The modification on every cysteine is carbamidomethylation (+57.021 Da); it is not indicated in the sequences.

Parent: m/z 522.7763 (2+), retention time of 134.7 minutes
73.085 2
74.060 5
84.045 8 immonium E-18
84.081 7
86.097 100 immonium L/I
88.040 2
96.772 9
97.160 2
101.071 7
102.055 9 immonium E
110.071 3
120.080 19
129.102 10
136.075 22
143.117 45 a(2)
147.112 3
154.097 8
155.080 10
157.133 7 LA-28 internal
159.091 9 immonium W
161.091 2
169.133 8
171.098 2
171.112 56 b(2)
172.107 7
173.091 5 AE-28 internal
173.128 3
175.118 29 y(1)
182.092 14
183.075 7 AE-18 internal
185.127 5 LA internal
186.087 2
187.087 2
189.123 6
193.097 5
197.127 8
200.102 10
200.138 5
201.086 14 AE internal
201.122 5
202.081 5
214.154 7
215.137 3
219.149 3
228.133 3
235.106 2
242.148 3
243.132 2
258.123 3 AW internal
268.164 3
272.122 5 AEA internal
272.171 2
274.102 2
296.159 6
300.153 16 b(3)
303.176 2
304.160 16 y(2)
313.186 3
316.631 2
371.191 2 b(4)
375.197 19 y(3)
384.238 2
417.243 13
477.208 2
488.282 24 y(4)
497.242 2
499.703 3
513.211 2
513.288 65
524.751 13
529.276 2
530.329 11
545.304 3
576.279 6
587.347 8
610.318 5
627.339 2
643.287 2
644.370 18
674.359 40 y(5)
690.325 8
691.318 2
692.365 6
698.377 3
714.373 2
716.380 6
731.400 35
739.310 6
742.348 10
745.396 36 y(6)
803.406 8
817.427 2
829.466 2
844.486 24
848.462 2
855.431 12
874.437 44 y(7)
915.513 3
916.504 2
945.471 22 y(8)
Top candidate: VAEAWLAER 99%
Mods: none
Molecular formula: C47H73N13O14
Theoretical neutral mass: 1043.5400 Da
Mass error: -1.9 ppm
Matched intensity: 50%
Bonds covered: 8 of 8
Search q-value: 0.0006
Precursor neutral mass: 1043.538 Da
Residues the ladder does not order: none

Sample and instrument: Enzymatic digestion was performed using trypsin. Fragmentation by HCD; spectra measured on Q Exactive.